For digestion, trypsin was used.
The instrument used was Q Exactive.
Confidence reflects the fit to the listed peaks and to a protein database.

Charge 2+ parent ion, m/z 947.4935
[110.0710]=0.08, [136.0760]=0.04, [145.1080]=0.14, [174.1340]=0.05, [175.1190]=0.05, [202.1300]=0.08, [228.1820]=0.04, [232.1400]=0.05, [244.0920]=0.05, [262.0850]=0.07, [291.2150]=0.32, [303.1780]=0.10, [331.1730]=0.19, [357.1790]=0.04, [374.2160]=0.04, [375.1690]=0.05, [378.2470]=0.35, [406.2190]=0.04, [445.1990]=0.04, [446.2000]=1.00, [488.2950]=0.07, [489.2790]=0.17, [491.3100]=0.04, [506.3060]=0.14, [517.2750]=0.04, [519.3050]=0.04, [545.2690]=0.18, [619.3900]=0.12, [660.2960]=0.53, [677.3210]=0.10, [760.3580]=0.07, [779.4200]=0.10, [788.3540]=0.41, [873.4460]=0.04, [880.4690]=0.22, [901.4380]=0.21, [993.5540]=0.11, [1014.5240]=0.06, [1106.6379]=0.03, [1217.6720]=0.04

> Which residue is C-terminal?
K, that is, lysine.

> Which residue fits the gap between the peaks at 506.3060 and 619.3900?
A difference of 113.0840 is observed; it matches leucine or isoleucine (L/I), residue mass 113.0841.

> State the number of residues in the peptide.
14 residues.

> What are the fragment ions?
291.2150: y1, 378.2470: y2, 506.3060: y3, 619.3900: y4, 779.4200: y5, 880.4690: y6, 993.5540: y7, 1106.6379: y8, 202.1300: b1, 331.1730: b2, 446.2000: b3, 545.2690: b4, 660.2960: b5, 788.3540: b6, 901.4380: b7, 1014.5240: b8, 488.2950: y3-H2O, 489.2790: y3-NH3, 1217.6720: y9-NH3, 174.1340: a1, 303.1780: a2, 517.2750: a4, 760.3580: a6, 873.4460: a7, 244.0920: internal-DQ, 262.0850: internal-TC[+57.0215], 357.1790: internal-DQL, 375.1690: internal-ITC[+57.0215], 145.1080: intact tag

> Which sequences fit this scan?
#1 [+144.1021]-GEDVDQLITC[+57.0215]IQSK[+144.1021] (0.99)

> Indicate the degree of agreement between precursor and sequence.
Theory gives m/z 947.4951; the error is then -1.7 ppm.